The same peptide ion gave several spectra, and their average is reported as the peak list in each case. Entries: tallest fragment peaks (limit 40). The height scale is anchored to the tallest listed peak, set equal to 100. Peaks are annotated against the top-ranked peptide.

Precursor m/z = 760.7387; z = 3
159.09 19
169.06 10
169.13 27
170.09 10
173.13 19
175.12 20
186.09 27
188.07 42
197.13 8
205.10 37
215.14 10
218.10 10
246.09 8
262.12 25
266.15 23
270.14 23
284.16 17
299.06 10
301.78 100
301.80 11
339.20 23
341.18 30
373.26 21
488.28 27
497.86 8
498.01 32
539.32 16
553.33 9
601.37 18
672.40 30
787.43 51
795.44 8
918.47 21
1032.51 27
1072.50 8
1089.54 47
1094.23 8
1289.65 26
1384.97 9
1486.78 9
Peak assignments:
ion	m/z
y1	175.12
y3	373.26
y4	488.28
y5	601.37
y6	672.40
y7	787.43
y8	918.47
y9	1032.51
y10	1089.54
y12	1289.65
b2	186.09
b8	795.44
y10-NH3	1072.50
b2-NH3	169.06
int. PVS-H2O	266.15
int. PVS	284.16
int. PQL	339.20
int. PQLSL	539.32
Interpretation: GQPQLSLAPVSLGNMDAIDVVR (99%)
Modifications: none | Calculated mass: 2279.1944 Da | Residues the ladder does not order: G1-Q2, P3-A8, P9-V10, S11-L12

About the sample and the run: The biological source of the sample is Escherichia coli. Fragment ions were generated by HCD.